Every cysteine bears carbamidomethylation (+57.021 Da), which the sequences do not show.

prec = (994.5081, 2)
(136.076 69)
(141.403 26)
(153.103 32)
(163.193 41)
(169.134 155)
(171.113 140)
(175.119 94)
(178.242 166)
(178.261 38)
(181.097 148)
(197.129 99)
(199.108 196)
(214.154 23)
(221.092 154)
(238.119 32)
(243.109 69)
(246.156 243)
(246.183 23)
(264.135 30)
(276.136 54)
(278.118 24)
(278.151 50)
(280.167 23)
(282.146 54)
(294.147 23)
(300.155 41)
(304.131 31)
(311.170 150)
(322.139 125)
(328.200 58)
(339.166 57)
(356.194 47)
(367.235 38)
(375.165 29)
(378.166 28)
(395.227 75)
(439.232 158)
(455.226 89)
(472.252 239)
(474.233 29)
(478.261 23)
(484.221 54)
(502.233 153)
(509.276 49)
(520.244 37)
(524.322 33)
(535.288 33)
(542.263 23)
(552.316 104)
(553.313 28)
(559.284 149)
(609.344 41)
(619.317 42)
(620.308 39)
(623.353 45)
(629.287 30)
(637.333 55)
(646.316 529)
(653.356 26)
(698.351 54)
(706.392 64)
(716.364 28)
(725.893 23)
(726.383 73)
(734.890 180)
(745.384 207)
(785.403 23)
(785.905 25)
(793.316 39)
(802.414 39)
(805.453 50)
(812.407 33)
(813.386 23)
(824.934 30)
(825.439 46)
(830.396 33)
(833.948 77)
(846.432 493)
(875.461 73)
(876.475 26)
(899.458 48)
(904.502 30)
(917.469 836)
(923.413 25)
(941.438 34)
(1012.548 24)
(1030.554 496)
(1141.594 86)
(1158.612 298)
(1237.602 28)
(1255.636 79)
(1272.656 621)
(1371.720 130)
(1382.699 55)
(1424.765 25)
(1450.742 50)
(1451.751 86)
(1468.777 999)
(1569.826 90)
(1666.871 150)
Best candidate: YGTPTPVNQLATVSSPEAR
Assignment confidence: 0.99
PTMs: none | Elemental formula: C86H138N24O30 | Precursor error: +0.3 ppm | Cleavages seen: 16 of 18 | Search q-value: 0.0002 | Precursor neutral mass: 1987.002 Da | Termini: one end was not made by the enzyme
Assignments: 136.076 (immonium Y); 169.134 (PV-CO internal); 171.113 (TP-CO internal); 175.119 (y1); 181.097 (TP-H2O internal); 197.129 (PV internal); 199.108 (TP internal); 221.092 (b2); 243.109 (NQ internal); 246.156 (y2); 282.146 (TPT-H2O internal); 294.147 (a3); 300.155 (TPT internal); 304.131 (b3-H2O); 311.170 (PVN internal); 322.139 (b3); 356.194 (NQL internal); 395.227 (PTPV internal); 439.232 (PVNQ internal); 455.226 (y4-NH3); 472.252 (y4); 502.233 (b5-H2O); 520.244 (b5); 552.316 (PVNQL internal); 559.284 (y5); 623.353 (PVNQLA internal); 629.287 (y6-NH3); 637.333 (PTPVNQ internal); 646.316 (y6); 698.351 (b7-H2O); 716.364 (b7); 725.893 (y14-H2O²⁺); 726.383 (y14-NH3²⁺); 734.890 (y14²⁺); 745.384 (y7); 813.386 (b8-NH3); 824.934 (y16-H2O²⁺); 825.439 (y16-H2O²⁺ iso1); 833.948 (y16²⁺); 846.432 (y8); 875.461 (y17-H2O²⁺); 899.458 (y9-H2O); 917.469 (y9); 941.438 (b9-NH3); 1012.548 (y10-H2O); 1030.554 (y10); 1141.594 (y11-NH3); 1158.612 (y11); 1255.636 (y12-NH3); 1272.656 (y12); 1371.720 (y13); 1451.751 (y14-NH3); 1468.777 (y14); 1569.826 (y15); 1666.871 (y16)

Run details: Sample source (organism): Moorella thermoacetica ATCC 39073. Sample details: strain: ATCC 39073. The protease used was trypsin. Note that the data were acquired on Orbitrap Fusion Lumos with HCD fragmentation.